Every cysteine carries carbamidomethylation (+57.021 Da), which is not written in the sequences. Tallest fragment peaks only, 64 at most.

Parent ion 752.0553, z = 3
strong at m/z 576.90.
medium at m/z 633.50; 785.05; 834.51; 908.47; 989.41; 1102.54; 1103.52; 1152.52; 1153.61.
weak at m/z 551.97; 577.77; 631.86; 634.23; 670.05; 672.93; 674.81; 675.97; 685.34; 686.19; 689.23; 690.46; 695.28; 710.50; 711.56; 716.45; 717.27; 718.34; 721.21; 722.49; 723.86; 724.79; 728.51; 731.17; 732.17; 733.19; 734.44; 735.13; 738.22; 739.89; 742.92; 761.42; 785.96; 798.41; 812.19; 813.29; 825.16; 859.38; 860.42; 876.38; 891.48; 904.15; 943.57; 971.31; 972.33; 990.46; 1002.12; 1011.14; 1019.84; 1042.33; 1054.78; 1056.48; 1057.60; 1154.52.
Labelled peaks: y8 at 908.47, y10 at 1152.52, y10 2+ at 576.90, y11 2+ at 633.50, b7 at 876.38, b8 at 989.41, b9 at 1102.54, y8-NH3 at 891.48, b8 iso1 at 990.46, b9 iso1 at 1103.52, y10 iso1 at 1153.61
Peptide matches:
* GIFWQEDIIPFFQNATLSK | very likely
Molecular formula: C108H156N24O29 | Cleavages seen: 4 of 18 | Precursor neutral mass: 2253.144 Da | Stretches of unproven order: G1-D7, P10-F11, F12-K19

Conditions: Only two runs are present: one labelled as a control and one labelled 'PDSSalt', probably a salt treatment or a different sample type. Protein cleavage by trypsin. How were the ions fragmented? By CID. Fragments were measured at unit resolution, so match them within 0.5 m/z.